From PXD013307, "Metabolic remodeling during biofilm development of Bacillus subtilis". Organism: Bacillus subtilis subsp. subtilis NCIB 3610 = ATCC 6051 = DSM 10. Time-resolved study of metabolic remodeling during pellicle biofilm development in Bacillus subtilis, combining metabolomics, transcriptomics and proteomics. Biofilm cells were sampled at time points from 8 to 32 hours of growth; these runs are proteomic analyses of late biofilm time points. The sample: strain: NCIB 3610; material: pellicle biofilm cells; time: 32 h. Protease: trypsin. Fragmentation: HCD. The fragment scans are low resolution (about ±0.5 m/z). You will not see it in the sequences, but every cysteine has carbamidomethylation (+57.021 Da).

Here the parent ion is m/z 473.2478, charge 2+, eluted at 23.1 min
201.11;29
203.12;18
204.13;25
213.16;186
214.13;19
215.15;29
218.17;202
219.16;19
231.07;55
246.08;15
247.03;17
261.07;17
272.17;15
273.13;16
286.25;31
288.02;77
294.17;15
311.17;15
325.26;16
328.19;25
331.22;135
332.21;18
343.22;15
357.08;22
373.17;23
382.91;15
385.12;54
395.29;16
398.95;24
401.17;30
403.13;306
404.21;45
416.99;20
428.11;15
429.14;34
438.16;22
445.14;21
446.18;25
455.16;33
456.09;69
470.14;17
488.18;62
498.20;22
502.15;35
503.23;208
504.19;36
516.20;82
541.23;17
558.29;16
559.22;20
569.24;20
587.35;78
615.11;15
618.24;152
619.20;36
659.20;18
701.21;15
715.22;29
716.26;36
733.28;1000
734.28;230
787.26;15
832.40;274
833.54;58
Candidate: LVDDGDIAK (secure)
Chemical formula: C40H68N10O16 | Mass error: -0.5 ppm | Explained intensity: 63% | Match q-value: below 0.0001 | Observed mass: 944.481 Da | Order not fixed by the main ion series: A8-K9
Ion assignments:
201.11;29 (y2-NH3)
203.12;18 (unknown)
204.13;25 (unknown)
213.16;186 (b2)
214.13;19 (unknown)
215.15;29 (unknown)
218.17;202 (y2)
219.16;19 (unknown)
231.07;55 (unknown)
246.08;15 (unknown)
247.03;17 (unknown)
261.07;17 (unknown)
272.17;15 (unknown)
273.13;16 (unknown)
286.25;31 (unknown)
288.02;77 (unknown)
294.17;15 (unknown)
311.17;15 (unknown)
325.26;16 (unknown)
328.19;25 (b3)
331.22;135 (y3)
332.21;18 (unknown)
343.22;15 (unknown)
357.08;22 (unknown)
373.17;23 (unknown)
382.91;15 (unknown)
385.12;54 (unknown)
395.29;16 (unknown)
398.95;24 (unknown)
401.17;30 (unknown)
403.13;306 (unknown)
404.21;45 (unknown)
416.99;20 (unknown)
428.11;15 (unknown)
429.14;34 (y4-NH3)
438.16;22 (unknown)
445.14;21 (unknown)
446.18;25 (y4)
455.16;33 (unknown)
456.09;69 (unknown)
470.14;17 (unknown)
488.18;62 (unknown)
498.20;22 (unknown)
502.15;35 (unknown)
503.23;208 (y5)
504.19;36 (y5 iso1)
516.20;82 (unknown)
541.23;17 (unknown)
558.29;16 (unknown)
559.22;20 (unknown)
569.24;20 (unknown)
587.35;78 (unknown)
615.11;15 (unknown)
618.24;152 (y6)
619.20;36 (y6 iso1)
659.20;18 (unknown)
701.21;15 (unknown)
715.22;29 (y7-H2O)
716.26;36 (y7-NH3)
733.28;1000 (y7)
734.28;230 (y7 iso1)
787.26;15 (unknown)
832.40;274 (y8)
833.54;58 (y8 iso1)